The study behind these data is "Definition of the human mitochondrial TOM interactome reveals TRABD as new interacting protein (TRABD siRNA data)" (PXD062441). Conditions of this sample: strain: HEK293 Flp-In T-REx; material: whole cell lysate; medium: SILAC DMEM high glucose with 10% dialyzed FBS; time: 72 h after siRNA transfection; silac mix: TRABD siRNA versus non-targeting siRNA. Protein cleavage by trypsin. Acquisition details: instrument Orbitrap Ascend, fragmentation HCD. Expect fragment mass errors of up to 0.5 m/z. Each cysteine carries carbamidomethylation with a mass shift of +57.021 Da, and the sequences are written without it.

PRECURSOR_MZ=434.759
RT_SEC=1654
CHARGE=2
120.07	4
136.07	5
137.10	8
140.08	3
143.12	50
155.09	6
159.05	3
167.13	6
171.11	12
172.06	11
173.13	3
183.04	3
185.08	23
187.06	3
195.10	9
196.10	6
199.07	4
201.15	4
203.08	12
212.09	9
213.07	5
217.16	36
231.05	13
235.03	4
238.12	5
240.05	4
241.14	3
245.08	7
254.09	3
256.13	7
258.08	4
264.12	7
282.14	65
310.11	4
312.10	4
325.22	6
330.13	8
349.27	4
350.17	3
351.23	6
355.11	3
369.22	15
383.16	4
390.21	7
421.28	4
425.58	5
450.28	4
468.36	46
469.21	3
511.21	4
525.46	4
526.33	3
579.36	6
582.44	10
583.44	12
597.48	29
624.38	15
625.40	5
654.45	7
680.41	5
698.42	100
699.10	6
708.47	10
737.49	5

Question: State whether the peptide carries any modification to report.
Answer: Yes. The peptide carries the following: a heavy SILAC label on R8.

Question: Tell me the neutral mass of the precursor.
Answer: 867.503 Da = 2 × (m/z − 1.00728).

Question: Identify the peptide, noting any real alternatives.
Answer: AVTEVLAR(+10)
How sure: secure, 99%

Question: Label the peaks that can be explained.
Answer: 185.08: y1; 256.13: y2; 369.22: y3; 468.36: y4; 597.48: y5; 698.42: y6; 171.11: b2; 167.13: y1-H2O; 238.12: y2-H2O; 351.23: y3-H2O; 579.36: y5-H2O; 680.41: y6-H2O; 254.09: b3-H2O; 383.16: b4-H2O; 143.12: a2; 469.21: y4 isotope

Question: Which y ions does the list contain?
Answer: y1, y2, y3, y4, y5 and y6.

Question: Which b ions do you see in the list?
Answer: b2.

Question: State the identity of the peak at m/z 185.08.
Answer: At m/z 185.08: y1, corresponding to the last residue (R), charge 1+.